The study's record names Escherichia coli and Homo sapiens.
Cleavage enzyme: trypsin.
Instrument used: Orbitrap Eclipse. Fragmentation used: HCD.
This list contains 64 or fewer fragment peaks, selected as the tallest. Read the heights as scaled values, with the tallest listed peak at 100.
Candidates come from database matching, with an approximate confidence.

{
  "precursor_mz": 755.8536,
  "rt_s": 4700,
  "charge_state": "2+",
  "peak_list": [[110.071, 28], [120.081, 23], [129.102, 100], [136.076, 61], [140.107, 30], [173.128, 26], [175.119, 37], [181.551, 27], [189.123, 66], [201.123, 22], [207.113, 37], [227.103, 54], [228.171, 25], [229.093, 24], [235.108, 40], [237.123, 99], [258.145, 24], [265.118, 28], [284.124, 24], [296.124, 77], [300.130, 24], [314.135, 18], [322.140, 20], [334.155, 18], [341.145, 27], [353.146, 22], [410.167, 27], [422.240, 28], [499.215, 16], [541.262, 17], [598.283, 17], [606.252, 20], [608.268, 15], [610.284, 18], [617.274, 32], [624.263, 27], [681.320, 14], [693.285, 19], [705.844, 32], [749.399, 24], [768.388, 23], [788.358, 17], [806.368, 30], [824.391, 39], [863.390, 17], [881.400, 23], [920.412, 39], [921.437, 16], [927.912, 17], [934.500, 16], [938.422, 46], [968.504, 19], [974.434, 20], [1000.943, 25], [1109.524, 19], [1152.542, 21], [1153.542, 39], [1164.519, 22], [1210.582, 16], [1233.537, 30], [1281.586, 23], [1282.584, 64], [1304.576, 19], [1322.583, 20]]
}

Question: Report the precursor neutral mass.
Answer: A neutral mass of 1509.693 Da follows from (m/z − 1.00728) × 2.

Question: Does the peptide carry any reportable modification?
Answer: Negative.

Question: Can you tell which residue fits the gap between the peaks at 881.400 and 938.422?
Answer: Observed 57.022, residue mass 57.021, matched to glycine (G).

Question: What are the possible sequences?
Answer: YASGSSASLGGPESAVA 99%

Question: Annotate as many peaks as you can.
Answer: y2 = 189.123, b2 = 235.108, b3 = 322.140, b7 = 624.263, b10 = 881.400, b11 = 938.422, b13 = 1164.519, b15 = 1322.583, b7-H2O = 606.252, b8-H2O = 693.285, b9-H2O = 806.368, b10-H2O = 863.390, b11-H2O = 920.412, b14-H2O = 1233.537, b15-H2O = 1304.576, a2 = 207.113, internal-SLG = 258.145, internal-GPE = 284.124, internal-PES-H2O = 296.124, internal-PES = 314.135, internal-GGPE = 341.145, immonium Y = 136.076

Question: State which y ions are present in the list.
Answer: y2.

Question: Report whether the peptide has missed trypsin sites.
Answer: Missed cleavages: none.

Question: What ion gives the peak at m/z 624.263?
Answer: That's b7 at m/z 624.263, in other words the first 7 residues (YASGSSA), charge 1+.

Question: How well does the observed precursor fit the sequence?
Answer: The theoretical m/z is 755.8546, which gives an error of -1.4 ppm.